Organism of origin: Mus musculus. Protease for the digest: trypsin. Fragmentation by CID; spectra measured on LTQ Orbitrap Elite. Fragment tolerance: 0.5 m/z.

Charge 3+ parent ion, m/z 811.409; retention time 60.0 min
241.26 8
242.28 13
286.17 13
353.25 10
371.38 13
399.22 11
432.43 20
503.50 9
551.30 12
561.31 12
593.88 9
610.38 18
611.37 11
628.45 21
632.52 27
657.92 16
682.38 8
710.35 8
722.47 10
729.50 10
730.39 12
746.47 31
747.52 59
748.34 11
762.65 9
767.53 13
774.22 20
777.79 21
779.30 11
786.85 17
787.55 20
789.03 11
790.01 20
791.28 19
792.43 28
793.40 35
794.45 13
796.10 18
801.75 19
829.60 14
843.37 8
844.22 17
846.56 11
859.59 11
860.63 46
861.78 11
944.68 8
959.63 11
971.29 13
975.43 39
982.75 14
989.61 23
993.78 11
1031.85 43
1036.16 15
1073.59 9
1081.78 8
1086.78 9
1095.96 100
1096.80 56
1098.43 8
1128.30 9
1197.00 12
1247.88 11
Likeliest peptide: IKELTERAEDEEEIN(deam)AELTAK (0.98)
Modified residues: deamidation on N15 | Elemental formula: C102H170N26O42 | Monoisotopic mass: 2431.1966 Da | Share of listed intensity explained: 44% | Backbone bonds with an ion: 11 of 20 | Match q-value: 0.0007 | From protein: Myosin-4 (Myh4, Q5SX39) | Residues: 923-943 | Residues whose order the peaks leave open: I1-K2, T5-A8, E9-E11, L18-K21
Identified fragments:
- b_2, 242.28
- b_3, 371.38
- y_4, 432.43
- y_5, 561.31
- y_6, 632.52
- b_11^2, 657.92
- b_12^2, 722.47
- y_7-H2O, 729.50
- y_13^2, 746.47
- y_7, 747.52
- y_7 iso1, 748.34
- b_13^2, 786.85
- b_14^2, 843.37
- y_8, 860.63
- y_8 iso1, 861.78
- y_17^2, 975.43
- y_9, 989.61
- y_18^2, 1031.85
- y_19^2, 1095.96